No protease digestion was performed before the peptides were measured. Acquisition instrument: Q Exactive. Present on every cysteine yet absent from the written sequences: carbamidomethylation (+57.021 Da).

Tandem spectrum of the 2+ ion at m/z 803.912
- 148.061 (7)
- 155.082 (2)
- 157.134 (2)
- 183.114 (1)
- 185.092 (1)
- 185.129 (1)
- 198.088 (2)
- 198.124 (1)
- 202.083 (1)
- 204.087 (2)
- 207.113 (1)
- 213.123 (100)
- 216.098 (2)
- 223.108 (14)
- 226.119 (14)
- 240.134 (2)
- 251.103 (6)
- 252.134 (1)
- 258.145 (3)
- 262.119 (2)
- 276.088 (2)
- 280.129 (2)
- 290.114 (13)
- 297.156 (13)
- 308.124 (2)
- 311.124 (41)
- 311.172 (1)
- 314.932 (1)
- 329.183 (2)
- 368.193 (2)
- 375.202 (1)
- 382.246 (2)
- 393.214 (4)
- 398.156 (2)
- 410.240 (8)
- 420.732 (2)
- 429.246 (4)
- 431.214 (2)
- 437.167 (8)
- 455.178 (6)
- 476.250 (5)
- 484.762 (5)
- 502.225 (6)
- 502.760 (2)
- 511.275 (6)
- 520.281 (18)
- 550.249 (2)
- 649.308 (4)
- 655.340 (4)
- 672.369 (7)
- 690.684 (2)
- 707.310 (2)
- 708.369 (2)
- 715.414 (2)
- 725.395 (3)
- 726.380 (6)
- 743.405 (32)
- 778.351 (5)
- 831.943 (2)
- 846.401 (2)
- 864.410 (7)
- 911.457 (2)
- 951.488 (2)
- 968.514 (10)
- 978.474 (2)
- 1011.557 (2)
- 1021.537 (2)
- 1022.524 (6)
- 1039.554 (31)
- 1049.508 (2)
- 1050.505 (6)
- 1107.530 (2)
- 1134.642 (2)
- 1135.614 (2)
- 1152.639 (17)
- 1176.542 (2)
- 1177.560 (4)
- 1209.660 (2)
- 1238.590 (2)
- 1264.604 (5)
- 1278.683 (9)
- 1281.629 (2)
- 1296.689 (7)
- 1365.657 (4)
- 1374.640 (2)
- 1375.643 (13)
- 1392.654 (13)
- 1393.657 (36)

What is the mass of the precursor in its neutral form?
1605.809 Da; that is (m/z − 1.00728) times 2.

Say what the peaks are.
{"y1 +E": 148.061, "y2 +Y": 311.124, "y3 +S": 398.156, "y4 +G": 455.178, "y8": 864.410, "b6": 672.369, "b7 +A": 743.405, "b8²⁺ +P": 420.732, "b9 +Q": 968.514, "b9²⁺": 484.762, "b10 +A": 1039.554, "b10²⁺": 520.281, "b11 +I": 1152.639, "b12 +G": 1209.660, "b13 +S": 1296.689, "y4-H2O": 437.167, "y5-H2O": 550.249, "y8-H2O": 846.401, "b6-NH3": 655.340, "b7-H2O": 725.395, "b7-NH3": 726.380, "b9-NH3": 951.488, "b9-NH3²⁺": 476.250, "b10-H2O": 1021.537, "b10-NH3": 1022.524, "b10-H2O²⁺": 511.275, "b11-NH3": 1135.614, "b13-H2O": 1278.683, "a7": 715.414, "a10": 1011.557, "int(AI-CO)": 157.134, "int(AI)": 185.129, "int(NT-H2O)": 198.088, "int(PQ-CO)": 198.124, "int(NT)": 216.098, "int(SY-CO)": 223.108, "int(PQ)": 226.119, "int(IGS-H2O)": 240.134, "int(SY)": 251.103, "int(IGS)": 258.145, "int(GSY-H2O)": 290.114, "int(APQ)": 297.156, "int(GSY)": 308.124, "int(INT-H2O)": 311.172, "int(INT)": 329.183, "int(APQA)": 368.193, "int(PQAI)": 410.240}

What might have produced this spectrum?
KINTTNAPQAIGSYE
Reliability: probable, 90%

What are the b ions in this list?
b6, b7, b8, b9, b10, b11, b12 and b13.